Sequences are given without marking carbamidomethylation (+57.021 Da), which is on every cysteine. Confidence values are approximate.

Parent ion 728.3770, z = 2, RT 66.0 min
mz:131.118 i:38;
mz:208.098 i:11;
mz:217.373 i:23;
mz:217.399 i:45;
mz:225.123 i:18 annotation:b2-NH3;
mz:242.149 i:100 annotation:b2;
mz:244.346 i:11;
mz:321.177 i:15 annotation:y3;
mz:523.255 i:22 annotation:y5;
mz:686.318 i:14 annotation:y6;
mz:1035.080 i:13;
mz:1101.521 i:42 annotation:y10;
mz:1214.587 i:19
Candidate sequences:
- IQINTSLYAMSSK [90%]
Formula: C63H106N16O21S
Monoisotopic mass: 1454.7439 Da
Precursor error: -3.1 ppm
Explained intensity: 57%

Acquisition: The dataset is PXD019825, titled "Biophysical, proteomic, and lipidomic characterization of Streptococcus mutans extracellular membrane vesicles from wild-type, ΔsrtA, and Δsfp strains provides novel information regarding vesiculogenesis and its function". The material is from Streptococcus mutans serotype C. Conditions of this sample: material: cytoplasmic membrane; medium: Terleckyj defined medium; genotype: sfp deletion. Proteolytic enzyme: trypsin. Note that the instrument was Q Exactive HF.